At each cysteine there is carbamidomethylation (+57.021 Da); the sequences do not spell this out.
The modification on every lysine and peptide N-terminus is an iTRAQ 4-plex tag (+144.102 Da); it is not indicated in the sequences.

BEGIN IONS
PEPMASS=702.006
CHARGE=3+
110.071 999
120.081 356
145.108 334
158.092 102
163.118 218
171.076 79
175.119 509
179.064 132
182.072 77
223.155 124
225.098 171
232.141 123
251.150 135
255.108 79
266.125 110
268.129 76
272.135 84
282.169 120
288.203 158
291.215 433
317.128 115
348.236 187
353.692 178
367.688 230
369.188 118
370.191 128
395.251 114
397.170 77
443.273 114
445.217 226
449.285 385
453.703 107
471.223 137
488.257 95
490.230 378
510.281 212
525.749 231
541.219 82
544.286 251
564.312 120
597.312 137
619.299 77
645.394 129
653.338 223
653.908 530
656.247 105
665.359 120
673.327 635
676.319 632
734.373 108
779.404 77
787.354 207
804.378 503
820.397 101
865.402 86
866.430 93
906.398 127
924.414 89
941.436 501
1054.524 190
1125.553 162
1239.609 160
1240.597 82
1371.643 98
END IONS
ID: HLN(+0.98)SHMNALHQGMQANR
Chance of being right: 0.99
Theoretical neutral mass: 2102.9972 Da; Matched intensity: 54%; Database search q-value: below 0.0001; Organism: Mus musculus; Stretches of unproven order: Q14-N16
Fragment ions: 175.12 [y_1] | 488.26 [y_4] | 619.30 [y_5] | 676.32 [y_6] | 804.38 [y_7] | 941.44 [y_8] | 471.22 [y_8^2] | 1054.52 [y_9] | 1125.55 [y_10] | 1239.61 [y_11] | 282.17 [b_1] | 395.25 [b_2] | 510.28 [b_3] | 597.31 [b_4] | 734.37 [b_5] | 367.69 [b_5^2] | 865.40 [b_6] | 490.23 [b_7^2] | 525.75 [b_8^2] | 158.09 [y_1-NH3] | 272.14 [y_2-NH3] | 787.35 [y_7-NH3] | 924.41 [y_8-NH3] | 223.16 [int LH-CO] | 225.10 [int SH] | 251.15 [int LH] | 266.13 [int HQ] | 317.13 [int MNA] | 110.07 [imm H] | 145.11 [intact tag]

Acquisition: Derived from Mus musculus. Recorded for this sample: material: sperm; itraq mix: Cmtm4 knockout and wild type. Digestion: trypsin. Recorded on Q Exactive.